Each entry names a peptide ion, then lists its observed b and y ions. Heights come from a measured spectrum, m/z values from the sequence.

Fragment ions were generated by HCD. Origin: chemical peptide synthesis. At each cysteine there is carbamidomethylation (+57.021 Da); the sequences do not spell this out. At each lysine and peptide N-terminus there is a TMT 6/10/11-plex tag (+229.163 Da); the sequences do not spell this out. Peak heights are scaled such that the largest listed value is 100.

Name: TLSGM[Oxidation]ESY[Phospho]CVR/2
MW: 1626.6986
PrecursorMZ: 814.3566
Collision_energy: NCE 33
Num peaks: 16
175.119 98 y1+
274.187 11 y2+
331.218 100 b1+
434.218 9 y3+
444.302 57 b2+
531.334 38 b3+
588.355 19 b4+
677.248 7 y4+
735.391 13 b5+
764.280 48 y5+
864.433 25 b6+
893.322 11 y6+
1097.379 9 y8+
1184.411 20 y9+
1194.495 10 b8+
1453.594 8 b10+

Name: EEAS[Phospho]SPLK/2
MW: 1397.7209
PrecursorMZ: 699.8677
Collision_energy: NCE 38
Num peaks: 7
359.213 60 b1+
376.276 100 y1+
488.255 61 b2+
489.360 11 y2+
559.292 34 b3+
586.413 65 y3+
673.445 29 y4+

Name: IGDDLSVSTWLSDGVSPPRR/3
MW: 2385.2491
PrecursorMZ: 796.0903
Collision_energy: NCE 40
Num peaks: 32
175.119 60 y1+
263.166 24 y4++
306.682 17 y5++
343.254 26 b1+
384.727 100 y7++
400.276 7 b2+
428.273 6 y3+
485.757 7 y9++
515.303 33 b3+
525.326 21 y4+
542.299 6 y10++
612.358 43 y5+
630.330 100 b4+
635.339 6 y11++
711.426 3 y6+
729.378 4 y13++
743.414 53 b5+
768.448 52 y7+
778.913 5 y14++
830.446 86 b6+
878.971 11 y16++
883.474 11 y8+
929.514 35 b7+
936.484 10 y17++
970.506 17 y9+
1016.546 25 b8+
1022.508 8 y19++
1083.591 13 y10+
1106.576 9 b19++
1117.594 30 b9+
1303.673 6 b10+
1618.816 4 b13+

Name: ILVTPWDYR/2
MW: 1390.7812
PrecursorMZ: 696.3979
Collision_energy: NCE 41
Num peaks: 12
175.119 21 y1+
338.182 100 y2+
343.254 30 b1+
453.209 2 y3+
456.338 33 b2+
555.407 24 b3+
656.454 17 b4+
736.341 6 y5+
837.389 3 y6+
936.457 4 y7+
1049.542 8 y8+
1054.613 4 b7+

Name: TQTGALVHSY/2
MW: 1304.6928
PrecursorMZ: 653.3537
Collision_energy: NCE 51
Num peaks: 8
182.081 5 y1+
331.218 23 b1+
406.172 2 y3+
459.276 25 b2+
560.324 26 b3+
617.346 100 b4+
688.383 79 b5+
801.467 11 b6+

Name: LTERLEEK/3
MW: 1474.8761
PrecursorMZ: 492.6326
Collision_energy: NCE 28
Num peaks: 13
343.254 78 b1+
365.226 63 b4++
376.276 67 y1+
444.302 17 b2+
452.277 58 y5++
486.290 92 b6++
505.318 100 y2+
516.798 9 y6++
550.811 21 b7++
567.322 32 y7++
573.345 28 b3+
634.361 35 y3+
747.445 26 y4+